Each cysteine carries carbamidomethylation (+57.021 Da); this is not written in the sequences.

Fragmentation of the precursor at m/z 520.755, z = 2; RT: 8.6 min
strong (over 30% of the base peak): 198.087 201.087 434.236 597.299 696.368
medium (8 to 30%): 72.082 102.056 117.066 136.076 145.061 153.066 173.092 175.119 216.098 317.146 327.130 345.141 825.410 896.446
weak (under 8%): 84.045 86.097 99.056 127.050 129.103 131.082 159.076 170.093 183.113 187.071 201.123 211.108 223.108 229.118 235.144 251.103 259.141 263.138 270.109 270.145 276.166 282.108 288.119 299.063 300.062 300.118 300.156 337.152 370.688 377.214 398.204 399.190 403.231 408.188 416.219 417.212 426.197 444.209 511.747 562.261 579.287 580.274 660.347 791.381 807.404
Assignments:
| m/z | ion |
|---|---|
| 175.12 | y1 +R |
| 276.17 | y2 +T |
| 377.21 | y3 +T |
| 434.24 | y4 +G |
| 597.30 | y5 +Y |
| 696.37 | y6 +V |
| 825.41 | y7 +E |
| 896.45 | y8 +A |
| 145.06 | b2 +GS |
| 216.10 | b3 +A |
| 345.14 | b4 +E |
| 444.21 | b5 +V |
| 259.14 | y2-NH3 |
| 417.21 | y4-NH3 |
| 579.29 | y5-H2O |
| 580.27 | y5-NH3 |
| 807.40 | y7-H2O |
| 127.05 | b2-H2O |
| 198.09 | b3-H2O |
| 327.13 | b4-H2O |
| 426.20 | b5-H2O |
| 117.07 | a2 |
| 317.15 | a4 |
| 511.75 | p-H2O++ |
| 131.08 | SA-CO internal |
| 159.08 | SA internal |
| 173.09 | AE-CO internal |
| 201.09 | AE internal |
| 201.12 | EV-CO internal |
| 211.11 | EV-H2O internal |
| 229.12 | EV internal |
| 235.14 | VY-CO internal |
| 263.14 | VY internal |
| 270.11 | SAE-H2O internal |
| 288.12 | SAE internal |
| 300.16 | AEV internal |
| 72.08 | imm V |
| 84.05 | imm E-H2O |
| 102.06 | imm E |
| 136.08 | imm Y |
ID: GSAEVYGTTR 99%
Mods: none; Elemental formula: C43H69N13O17; Calculated mass: 1039.4934 Da; Share of listed intensity explained: 86%; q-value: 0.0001; Organism: Myxococcus xanthus; Precursor neutral mass: 1039.495 Da; Stretches of unproven order: G1-S2

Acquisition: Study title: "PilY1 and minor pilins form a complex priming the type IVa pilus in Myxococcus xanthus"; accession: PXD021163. Source species: Myxococcus xanthus DK 1622. Sample conditions: strain: DK1622 derivative. Proteins were digested with trypsin. The peptides were measured on Q Exactive.